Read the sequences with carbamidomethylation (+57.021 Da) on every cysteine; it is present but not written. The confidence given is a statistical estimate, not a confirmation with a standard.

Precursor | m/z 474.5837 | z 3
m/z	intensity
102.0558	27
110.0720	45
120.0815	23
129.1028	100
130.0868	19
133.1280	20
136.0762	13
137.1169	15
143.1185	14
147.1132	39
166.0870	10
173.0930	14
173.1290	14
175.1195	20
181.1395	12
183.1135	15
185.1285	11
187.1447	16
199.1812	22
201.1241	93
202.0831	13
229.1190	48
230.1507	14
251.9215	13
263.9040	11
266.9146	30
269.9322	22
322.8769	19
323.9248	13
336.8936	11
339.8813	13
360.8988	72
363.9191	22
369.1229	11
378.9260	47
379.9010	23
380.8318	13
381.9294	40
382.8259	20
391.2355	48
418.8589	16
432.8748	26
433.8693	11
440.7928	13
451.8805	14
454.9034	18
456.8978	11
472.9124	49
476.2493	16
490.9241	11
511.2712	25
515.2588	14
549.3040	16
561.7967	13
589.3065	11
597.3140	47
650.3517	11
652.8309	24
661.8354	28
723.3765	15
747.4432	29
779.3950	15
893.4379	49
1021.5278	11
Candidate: VEATKNETSAPFK
Match probability: 99%
Mass error: +6.6 ppm
Cleavages seen: 10 of 12
Protein match: Bifunctional glutamate/proline--tRNA ligase (EPRS1, P07814)
Organism: Homo sapiens
Order not fixed by the main ion series: S9-A10, P11-F12
Ion assignments: {"147.1132": "y1", "391.2355": "y3", "549.3040": "y5", "650.3517": "y6", "779.3950": "y7", "893.4379": "y8", "1021.5278": "y9", "511.2712": "y9^2+", "561.7967": "y10^2+", "597.3140": "y11^2+", "661.8354": "y12^2+", "229.1190": "b2", "129.1028": "y1-18", "130.0868": "y1-17", "652.8309": "y12-18^2+", "201.1241": "a2", "102.0558": "imm(E)", "120.0815": "imm(F)"}

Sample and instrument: The analysed material came from Homo sapiens. Sample details: strain: SH-SY5Y; material: cells; genotype: tetracycline-inducible TrkA expression, induced; treatment: NGF, unstimulated control (SILAC mix); method: Q Exactive, triple SILAC labelling; extract: TrkA interactome pull-down; silac time points: 0, 5, 10 min. The peptides come from proteins digested with trypsin. Frag. method: HCD.